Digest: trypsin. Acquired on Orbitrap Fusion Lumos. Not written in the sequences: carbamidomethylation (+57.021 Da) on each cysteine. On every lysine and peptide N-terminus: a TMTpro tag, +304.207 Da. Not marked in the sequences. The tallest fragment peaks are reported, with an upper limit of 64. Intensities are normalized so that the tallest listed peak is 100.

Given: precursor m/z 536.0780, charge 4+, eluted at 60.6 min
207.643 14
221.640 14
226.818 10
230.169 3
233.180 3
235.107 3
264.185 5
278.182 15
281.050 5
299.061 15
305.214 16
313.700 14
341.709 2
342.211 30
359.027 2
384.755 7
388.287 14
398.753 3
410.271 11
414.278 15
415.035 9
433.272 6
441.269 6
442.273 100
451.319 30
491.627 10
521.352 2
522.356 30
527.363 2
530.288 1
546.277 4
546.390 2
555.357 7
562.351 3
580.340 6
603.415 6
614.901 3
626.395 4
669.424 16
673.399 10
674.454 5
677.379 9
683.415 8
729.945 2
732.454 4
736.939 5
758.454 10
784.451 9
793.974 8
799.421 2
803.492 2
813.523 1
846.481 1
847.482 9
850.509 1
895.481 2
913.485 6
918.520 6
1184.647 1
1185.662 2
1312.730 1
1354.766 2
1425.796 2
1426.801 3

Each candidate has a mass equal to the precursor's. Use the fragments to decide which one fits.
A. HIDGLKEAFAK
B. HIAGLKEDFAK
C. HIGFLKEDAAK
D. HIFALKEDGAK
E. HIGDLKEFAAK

The answer is B, HIAGLKEDFAK. How many b and y ions match? 11 for A, 22 for B, 8 for C, 8 for D and 8 for E.

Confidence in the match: firm, 99%
Peak labels: 442.273 is b(1)+; 522.356 is y(2)+; 451.319 is y(1)+; 342.211 is b(4)++; 305.214 is whole tag; 669.424 is y(3)+; 278.182 is b(2)++; 414.278 is a(1)+; 221.640 is b(1)++; 313.700 is b(3)++; 410.271 is b(6)+++; 491.627 is b(8)+++; 673.399 is y(6)++; 758.454 is y(8)++; 784.451 is y(4)+; 677.379 is int KED; 683.415 is b(4)+; 793.974 is y(9)++; 555.357 is b(2)+; 603.415 is int GLK; 736.939 is b(8)++; 674.454 is int AGLK; 626.395 is b(3)+; 732.454 is int GLKE; 614.901 is b(6)++; 398.753 is b(5)++; 562.351 is int KE; 729.945 is y(7)++; 527.363 is a(2)+; 895.481 is y(5)-H2O+; 546.390 is int LK; 850.509 is y(10)++